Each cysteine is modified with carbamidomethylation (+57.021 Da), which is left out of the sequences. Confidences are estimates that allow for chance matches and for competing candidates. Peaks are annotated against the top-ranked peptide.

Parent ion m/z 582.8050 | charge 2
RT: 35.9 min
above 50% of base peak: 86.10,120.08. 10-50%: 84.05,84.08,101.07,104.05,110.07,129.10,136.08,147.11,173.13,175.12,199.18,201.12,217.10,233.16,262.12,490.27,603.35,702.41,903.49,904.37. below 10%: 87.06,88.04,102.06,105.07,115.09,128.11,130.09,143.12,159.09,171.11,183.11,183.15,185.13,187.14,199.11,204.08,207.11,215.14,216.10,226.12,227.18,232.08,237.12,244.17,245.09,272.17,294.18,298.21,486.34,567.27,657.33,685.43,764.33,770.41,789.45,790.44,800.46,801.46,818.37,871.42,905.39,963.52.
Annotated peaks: y1 = 175.12 | y4 = 490.27 | y5 = 603.35 | y6 = 702.41 | y7 = 789.45 | y8 = 903.49 | b2 = 262.12 | b2-NH3 = 245.09 | b6-H2O = 657.33 | internal IS-CO = 173.13 | internal IS-H2O = 183.11 | internal IS = 201.12 | imm L/I = 86.10 | imm N = 87.06 | imm D = 88.04 | imm F = 120.08
Putative peptide: FNNSVISIDR (confidence 0.99)
Mods: none
Chemical formula: C50H81N15O17
Precursor error: +1.7 ppm
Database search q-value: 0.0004

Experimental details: Proteins were cut into peptides with trypsin. Fragmentation method: HCD.